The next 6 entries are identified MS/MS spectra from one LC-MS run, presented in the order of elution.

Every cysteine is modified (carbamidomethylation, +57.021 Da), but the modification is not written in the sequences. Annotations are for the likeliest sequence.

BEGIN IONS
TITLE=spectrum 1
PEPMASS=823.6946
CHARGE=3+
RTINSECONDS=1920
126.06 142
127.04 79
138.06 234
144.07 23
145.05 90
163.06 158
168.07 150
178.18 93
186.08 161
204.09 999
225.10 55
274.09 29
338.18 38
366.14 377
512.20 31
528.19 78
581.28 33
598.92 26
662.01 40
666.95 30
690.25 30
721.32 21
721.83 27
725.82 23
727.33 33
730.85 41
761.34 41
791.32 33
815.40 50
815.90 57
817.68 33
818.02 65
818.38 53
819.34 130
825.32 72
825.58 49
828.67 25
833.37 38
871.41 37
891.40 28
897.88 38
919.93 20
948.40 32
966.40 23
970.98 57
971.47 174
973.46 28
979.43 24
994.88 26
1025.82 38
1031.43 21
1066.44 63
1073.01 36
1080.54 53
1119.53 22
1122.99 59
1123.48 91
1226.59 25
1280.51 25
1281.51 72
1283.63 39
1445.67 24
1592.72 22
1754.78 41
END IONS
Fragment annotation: {"b2": 225.10, "b3": 338.18, "b14++": 725.82, "b15++": 761.34, "precursor-H2O+++": 817.68, "precursor-NH3+++": 818.02, "y8": 833.37, "y9": 948.40, "y19++": 966.40, "y21++": 1066.44, "y22++": 1122.99, "y22++ iso1": 1123.48}
Top candidate: SHLAEDSQTHSADAADGSDGDLNR
Estimated probability: 0.90
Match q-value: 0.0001
Neutral mass: 2468.062 Da

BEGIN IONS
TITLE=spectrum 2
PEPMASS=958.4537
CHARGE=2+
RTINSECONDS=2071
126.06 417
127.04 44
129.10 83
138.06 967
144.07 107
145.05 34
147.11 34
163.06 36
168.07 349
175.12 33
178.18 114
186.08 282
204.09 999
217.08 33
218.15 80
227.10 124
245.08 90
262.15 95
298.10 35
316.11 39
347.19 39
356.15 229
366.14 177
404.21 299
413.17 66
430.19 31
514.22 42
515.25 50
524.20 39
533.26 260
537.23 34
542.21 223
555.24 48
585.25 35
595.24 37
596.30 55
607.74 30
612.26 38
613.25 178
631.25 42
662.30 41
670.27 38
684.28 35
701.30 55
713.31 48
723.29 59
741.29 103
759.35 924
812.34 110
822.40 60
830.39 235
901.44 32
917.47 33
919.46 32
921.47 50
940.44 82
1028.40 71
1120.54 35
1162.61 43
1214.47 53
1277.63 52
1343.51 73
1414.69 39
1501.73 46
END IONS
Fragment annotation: {"y1": 175.12, "y2": 262.15, "y8": 822.40, "y9": 921.47, "y11": 1162.61, "y12": 1277.63, "y13": 1414.69, "y14": 1501.73}
Top candidate: YNHSHDQLVLTGSSDSR
Estimated probability: 0.90
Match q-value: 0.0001
Neutral mass: 1914.893 Da

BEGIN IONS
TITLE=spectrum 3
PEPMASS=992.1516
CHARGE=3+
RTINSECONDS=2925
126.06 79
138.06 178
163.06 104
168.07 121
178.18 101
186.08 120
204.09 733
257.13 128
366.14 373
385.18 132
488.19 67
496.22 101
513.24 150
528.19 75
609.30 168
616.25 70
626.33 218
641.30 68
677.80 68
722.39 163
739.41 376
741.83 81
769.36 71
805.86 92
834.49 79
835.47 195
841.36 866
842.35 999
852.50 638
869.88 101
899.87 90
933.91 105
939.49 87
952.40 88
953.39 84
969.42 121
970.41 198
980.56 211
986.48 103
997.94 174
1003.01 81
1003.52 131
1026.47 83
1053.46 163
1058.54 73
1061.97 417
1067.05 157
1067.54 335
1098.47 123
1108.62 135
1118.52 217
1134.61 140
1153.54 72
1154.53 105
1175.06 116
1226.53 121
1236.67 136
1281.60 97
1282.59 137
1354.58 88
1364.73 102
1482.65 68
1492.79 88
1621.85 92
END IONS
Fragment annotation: {"b2": 257.13, "b3": 385.18, "y4": 488.19, "b4-NH3": 496.22, "b4": 513.24, "b5-NH3": 609.30, "y5": 616.25, "b5": 626.33, "b6-NH3": 722.39, "b6": 739.41, "b7-H2O": 834.49, "b7-NH3": 835.47, "y7": 841.36, "b7": 852.50, "y8-NH3": 952.40, "y8": 969.42, "b8": 980.56, "b9": 1108.62, "b10": 1236.67, "b11": 1364.73, "b12": 1492.79}
Top candidate: QQQQLLIQQQQQQQQQQPQQNHMS at M+1
Estimated probability: 0.90
Neutral mass: 2973.433 Da (M+1 peak)

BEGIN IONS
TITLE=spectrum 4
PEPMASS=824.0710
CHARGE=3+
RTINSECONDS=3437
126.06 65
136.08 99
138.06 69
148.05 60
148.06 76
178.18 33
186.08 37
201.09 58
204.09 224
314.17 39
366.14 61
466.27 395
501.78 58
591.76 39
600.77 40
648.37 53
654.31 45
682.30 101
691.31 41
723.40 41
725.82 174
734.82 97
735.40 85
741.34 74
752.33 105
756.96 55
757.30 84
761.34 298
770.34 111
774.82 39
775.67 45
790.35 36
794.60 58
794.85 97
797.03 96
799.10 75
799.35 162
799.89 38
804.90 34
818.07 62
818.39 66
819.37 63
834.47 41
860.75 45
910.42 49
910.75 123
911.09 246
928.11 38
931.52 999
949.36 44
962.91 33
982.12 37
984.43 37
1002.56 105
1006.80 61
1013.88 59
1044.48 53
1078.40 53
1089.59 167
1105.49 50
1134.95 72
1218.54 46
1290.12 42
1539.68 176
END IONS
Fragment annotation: {"Y immonium": 136.08, "y9++": 466.27, "y10++": 501.78, "b12-H2O++": 600.77, "y6": 648.37, "b13-H2O++": 682.30, "b13++": 691.31, "b14-H2O++": 725.82, "b14++": 734.82, "y7": 735.40, "b15-H2O++": 761.34, "b15++": 770.34, "precursor-NH3+++": 818.39, "y8": 834.47, "y9": 931.52, "y10": 1002.56, "b10": 1044.48, "y11": 1089.59, "b12": 1218.54, "b15": 1539.68}
Top candidate: SGYSTARSAYSSYSAPVSSSLSVR
Estimated probability: 0.90
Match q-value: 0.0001
Neutral mass: 2469.191 Da

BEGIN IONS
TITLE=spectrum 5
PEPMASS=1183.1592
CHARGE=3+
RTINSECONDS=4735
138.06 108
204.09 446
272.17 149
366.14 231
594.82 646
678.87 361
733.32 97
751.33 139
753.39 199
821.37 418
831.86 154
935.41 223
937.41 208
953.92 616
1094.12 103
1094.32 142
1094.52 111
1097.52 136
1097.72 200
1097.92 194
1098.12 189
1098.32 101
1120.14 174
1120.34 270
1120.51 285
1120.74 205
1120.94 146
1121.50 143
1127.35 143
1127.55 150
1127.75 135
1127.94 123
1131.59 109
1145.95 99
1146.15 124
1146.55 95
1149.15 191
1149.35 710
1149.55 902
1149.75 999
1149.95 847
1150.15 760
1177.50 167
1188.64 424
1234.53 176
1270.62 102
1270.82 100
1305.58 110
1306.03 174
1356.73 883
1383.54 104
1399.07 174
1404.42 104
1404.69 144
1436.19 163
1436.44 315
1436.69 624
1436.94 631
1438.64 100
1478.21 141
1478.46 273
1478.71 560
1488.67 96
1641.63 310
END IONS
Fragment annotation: {"b7-H2O": 733.32, "b7": 751.33, "y7": 821.37, "y17++": 831.86, "y8": 935.41, "b8": 937.41, "y19++": 953.92, "y12": 1234.53, "y13": 1305.58, "y26++": 1306.03, "b12": 1383.54, "y27++": 1399.07, "b15": 1641.63}
Top candidate: GQTYATEWSDDESGNPFGGNEANGGANPFEDDAK
Estimated probability: 0.90
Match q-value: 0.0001
Neutral mass: 3546.456 Da

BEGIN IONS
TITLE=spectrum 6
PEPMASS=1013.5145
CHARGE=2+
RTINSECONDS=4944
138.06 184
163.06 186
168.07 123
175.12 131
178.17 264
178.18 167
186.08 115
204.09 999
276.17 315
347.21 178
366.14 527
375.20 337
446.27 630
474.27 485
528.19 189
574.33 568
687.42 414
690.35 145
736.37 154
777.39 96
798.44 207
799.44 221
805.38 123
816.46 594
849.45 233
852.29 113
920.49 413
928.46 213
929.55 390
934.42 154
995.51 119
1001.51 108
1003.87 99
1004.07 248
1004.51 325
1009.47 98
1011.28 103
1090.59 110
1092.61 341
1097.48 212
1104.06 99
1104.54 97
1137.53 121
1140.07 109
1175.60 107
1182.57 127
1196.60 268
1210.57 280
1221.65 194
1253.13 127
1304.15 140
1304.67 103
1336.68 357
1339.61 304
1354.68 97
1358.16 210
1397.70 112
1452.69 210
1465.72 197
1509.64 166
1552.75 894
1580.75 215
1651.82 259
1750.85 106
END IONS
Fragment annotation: {"y1": 175.12, "y2": 276.17, "a4": 347.21, "b4": 375.20, "y4": 446.27, "b5": 474.27, "y5": 574.33, "y6": 687.42, "b7": 690.35, "y7-NH3": 799.44, "b8": 805.38, "y7": 816.46, "y16++": 928.46, "y8": 929.55, "b9": 934.42, "precursor-H2O++": 1004.51, "y9": 1092.61, "b10": 1097.48, "a11": 1182.57, "b11": 1210.57, "y10": 1221.65, "y11": 1336.68, "b12": 1339.61, "b13": 1452.69, "y12": 1465.72, "y13": 1552.75, "b14": 1580.75, "y14": 1651.82, "b16": 1750.85}
Top candidate: AVGFVSEDEYLEIQGITR
Estimated probability: 0.99
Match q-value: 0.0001
Neutral mass: 2025.014 Da

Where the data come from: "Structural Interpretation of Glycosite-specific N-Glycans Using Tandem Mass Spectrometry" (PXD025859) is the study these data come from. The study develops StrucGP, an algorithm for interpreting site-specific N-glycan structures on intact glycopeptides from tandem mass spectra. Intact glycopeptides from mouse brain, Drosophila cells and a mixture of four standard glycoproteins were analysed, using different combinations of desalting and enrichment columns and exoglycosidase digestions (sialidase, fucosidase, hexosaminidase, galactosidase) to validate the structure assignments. Sample details: organism: Mus musculus; material: brain; treatment: untreated; extract: MAX glycopeptide enrichment. The peptides result from digestion with trypsin. The measurements used Orbitrap Fusion Lumos as the mass spectrometer and HCD for fragmentation.